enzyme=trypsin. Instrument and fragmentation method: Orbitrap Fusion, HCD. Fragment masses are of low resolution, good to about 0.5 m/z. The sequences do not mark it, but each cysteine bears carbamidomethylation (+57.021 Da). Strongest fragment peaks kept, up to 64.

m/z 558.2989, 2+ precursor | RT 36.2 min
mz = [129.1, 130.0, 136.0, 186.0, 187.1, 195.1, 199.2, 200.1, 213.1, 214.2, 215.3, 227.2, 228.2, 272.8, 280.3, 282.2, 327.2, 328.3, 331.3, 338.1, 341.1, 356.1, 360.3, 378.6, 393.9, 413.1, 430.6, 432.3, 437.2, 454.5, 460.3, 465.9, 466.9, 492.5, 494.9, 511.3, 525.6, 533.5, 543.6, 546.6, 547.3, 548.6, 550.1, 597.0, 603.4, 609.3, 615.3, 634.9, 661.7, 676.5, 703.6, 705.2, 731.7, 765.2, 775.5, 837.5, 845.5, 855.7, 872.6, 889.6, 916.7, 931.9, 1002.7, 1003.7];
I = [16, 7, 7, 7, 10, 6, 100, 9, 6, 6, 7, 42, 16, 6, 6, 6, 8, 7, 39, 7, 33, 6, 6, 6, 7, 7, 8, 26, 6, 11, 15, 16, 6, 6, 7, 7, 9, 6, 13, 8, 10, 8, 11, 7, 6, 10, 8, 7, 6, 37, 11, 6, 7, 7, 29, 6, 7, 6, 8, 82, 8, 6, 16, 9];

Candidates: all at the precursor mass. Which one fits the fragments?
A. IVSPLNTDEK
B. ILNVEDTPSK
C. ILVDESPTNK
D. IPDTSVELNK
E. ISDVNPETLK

B, peptide ILNVEDTPSK. Matched b and y fragment ions: 4 for A, 9 for B, 6 for C, 2 for D and 1 for E.

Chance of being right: 0.99
Explained peaks: 199.2 -> a2; 889.6 -> y8; 227.2 -> b2; 331.3 -> y3; 676.5 -> y6; 341.1 -> b3; 775.5 -> y7; 432.3 -> y4; 129.1 -> y1-H2O; 1002.7 -> y9; 547.3 -> y5; 1003.7 -> y9 isotope; 872.6 -> y8-NH3